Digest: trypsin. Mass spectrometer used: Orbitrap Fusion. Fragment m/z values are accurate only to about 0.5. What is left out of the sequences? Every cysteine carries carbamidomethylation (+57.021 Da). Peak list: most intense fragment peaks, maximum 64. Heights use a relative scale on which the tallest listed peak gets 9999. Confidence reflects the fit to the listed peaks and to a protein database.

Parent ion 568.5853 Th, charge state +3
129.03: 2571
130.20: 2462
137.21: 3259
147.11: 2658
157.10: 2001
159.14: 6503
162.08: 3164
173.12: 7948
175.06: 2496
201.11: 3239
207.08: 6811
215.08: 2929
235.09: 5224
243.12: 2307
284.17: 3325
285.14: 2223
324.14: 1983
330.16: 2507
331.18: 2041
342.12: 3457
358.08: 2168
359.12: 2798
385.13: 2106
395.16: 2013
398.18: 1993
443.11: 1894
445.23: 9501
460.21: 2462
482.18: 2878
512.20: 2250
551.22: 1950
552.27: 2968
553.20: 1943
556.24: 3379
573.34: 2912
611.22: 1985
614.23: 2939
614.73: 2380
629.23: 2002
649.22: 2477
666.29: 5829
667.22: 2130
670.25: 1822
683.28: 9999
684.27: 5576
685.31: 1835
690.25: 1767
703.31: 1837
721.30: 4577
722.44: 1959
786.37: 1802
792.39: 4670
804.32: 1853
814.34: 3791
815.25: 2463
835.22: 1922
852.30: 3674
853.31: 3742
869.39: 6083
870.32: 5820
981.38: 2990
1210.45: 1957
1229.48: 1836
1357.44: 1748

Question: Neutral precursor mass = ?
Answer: First m/z − 1.00728, then × 3: 1702.734 Da.

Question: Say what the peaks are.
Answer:
147.11  y1
284.17  y2
398.18  y3
512.20  y4
683.28  y6
342.12  y6^2
869.39  y7
614.23  y10^2
235.09  b2
835.22  b7
129.03  y1-H2O
551.22  y5-H2O
552.27  y5-NH3
1210.45  y10-NH3
330.16  b3-H2O
207.08  a2
159.14  imm. W
684.27  y6 13C

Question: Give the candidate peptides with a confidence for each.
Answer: FSIEDDQWNGNNHK
Match probability: 99%
Other possibilities: -

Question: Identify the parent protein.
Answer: Cobalamin synthesis protein, P47K (Tery_0441, Q119C4), residues 344 to 357.

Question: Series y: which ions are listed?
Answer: y1, y2, y3, y4, y6, y7 and y10.